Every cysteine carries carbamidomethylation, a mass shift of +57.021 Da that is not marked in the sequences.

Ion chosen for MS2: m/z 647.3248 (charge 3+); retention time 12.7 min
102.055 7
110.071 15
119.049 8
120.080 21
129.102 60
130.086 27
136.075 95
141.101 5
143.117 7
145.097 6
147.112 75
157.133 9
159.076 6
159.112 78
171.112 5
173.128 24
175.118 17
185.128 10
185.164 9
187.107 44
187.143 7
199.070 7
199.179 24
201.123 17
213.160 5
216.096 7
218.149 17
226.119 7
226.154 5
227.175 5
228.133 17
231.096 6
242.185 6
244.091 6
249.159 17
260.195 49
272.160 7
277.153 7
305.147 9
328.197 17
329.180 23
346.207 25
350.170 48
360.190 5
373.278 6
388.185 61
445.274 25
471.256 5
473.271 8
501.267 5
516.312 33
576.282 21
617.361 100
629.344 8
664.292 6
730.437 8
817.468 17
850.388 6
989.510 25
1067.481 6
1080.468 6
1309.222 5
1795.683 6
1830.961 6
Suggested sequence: SVYLGSNETGDSITAVQAK, 0.99
Elemental formula: C82H134N22O32 | Precursor mass error: -0.5 ppm | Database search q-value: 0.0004 | Protein match: Alpha-actinin A (abpA, P05095) | Protein positions: 406-424 | Protein's organism: Dictyostelium discoideum | Precursor neutral mass: 1938.953 Da | Order taken from the database: S1-V2, L4-E8, T9-D11
Fragment annotation: {"immonium E": 102.055, "y1-H2O": 129.102, "y1-NH3": 130.086, "immonium Y": 136.075, "int LG-CO": 143.117, "y1": 147.112, "int TG": 159.076, "a2": 159.112, "int LG": 171.112, "b2": 187.107, "y2-NH3": 201.123, "int NE-CO": 216.096, "y2": 218.149, "int VQ": 228.133, "int ET": 231.096, "int NE": 244.091, "int YL-CO": 249.159, "int TAV": 272.160, "int YL": 277.153, "y3-H2O": 328.197, "y3-NH3": 329.180, "y3": 346.207, "b3": 350.170, "y4": 445.274, "y5": 516.312, "y6": 617.361, "y7": 730.437, "y8": 817.468, "b8": 850.388}

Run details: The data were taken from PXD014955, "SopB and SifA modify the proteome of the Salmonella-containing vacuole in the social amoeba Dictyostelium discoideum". The study covers Dictyostelium discoideum and Salmonella enterica subsp. enterica serovar Typhimurium str. 14028S. Sample details: fraction: gel slice 3. Proteins were digested with trypsin. Mass spectrometer Q Exactive, fragmentation HCD.